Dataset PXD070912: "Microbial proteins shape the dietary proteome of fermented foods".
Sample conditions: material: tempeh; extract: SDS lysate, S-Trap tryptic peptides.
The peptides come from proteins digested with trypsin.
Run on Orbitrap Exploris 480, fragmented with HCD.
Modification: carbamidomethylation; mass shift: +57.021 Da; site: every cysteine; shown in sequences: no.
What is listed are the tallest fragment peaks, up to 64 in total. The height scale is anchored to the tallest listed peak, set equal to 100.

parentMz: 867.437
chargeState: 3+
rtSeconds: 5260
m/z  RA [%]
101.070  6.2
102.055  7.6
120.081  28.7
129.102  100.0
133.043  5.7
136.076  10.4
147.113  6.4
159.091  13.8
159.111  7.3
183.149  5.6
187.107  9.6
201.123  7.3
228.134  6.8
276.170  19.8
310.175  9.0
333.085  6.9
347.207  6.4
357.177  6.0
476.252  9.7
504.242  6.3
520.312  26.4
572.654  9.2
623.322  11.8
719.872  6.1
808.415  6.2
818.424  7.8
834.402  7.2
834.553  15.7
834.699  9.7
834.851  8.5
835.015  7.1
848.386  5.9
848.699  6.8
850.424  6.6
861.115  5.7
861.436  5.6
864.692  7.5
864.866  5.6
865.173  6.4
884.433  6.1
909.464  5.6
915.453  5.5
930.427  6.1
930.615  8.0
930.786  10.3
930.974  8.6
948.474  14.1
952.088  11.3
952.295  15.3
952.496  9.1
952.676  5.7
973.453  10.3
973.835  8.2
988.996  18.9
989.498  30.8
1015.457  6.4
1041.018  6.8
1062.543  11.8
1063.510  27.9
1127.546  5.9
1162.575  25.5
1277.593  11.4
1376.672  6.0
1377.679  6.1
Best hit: FKAEFPIFDKVDVN[Deamidated]GDNAAPLYK picked at isotope +1 [80%]
Fragment assignments: 102.055 = immonium E; 120.081 = immonium F; 129.102 = y1-H2O; 136.076 = immonium Y; 147.113 = y1; 276.170 = b2; 310.175 = y2; 347.207 = b3; 476.252 = b4; 520.312 = y4; 623.322 = b5; 861.115 = prec-H2O+++; 861.436 = prec-NH3+++; 948.474 = y9; 988.996 = y18++; 989.498 = y18++ isotope; 1062.543 = y19++; 1063.510 = y10; 1162.575 = y11; 1277.593 = y12; 1376.672 = y13; 1377.679 = y13 isotope